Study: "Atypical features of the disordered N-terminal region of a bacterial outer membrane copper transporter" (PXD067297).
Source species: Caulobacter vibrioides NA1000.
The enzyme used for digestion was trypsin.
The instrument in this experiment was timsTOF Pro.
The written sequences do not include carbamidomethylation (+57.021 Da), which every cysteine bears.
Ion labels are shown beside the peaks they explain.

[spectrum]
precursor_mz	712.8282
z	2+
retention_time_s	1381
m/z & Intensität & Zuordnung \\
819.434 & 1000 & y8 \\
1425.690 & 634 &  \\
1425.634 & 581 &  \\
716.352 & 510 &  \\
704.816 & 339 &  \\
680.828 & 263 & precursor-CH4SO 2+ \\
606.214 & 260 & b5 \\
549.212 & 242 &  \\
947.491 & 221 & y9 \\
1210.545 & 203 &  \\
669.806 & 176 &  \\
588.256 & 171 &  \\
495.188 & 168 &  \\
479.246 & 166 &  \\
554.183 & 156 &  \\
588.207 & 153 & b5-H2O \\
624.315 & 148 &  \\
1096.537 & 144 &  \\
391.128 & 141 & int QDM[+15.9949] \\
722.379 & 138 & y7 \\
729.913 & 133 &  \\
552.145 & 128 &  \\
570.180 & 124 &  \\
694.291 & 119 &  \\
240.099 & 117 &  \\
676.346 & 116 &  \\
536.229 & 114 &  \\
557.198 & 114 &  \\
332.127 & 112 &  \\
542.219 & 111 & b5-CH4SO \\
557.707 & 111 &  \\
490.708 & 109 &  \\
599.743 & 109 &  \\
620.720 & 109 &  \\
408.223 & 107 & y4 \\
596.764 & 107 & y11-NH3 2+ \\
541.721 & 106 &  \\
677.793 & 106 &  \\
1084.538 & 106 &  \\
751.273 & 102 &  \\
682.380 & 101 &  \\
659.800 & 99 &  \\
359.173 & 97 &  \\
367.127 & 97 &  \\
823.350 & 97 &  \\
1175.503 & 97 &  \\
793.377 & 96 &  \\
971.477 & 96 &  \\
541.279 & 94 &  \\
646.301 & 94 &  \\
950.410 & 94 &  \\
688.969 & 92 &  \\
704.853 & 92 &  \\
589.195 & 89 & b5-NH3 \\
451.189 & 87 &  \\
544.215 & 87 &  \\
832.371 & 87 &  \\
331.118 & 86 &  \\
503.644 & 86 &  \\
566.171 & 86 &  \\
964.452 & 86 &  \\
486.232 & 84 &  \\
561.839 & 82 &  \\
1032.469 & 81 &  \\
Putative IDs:
1. SQDM[+15.9949]QPTNVFGGK (confidence 80%)
2. none of these (confidence 20%)
Precursor neutral mass: 1423.642 Da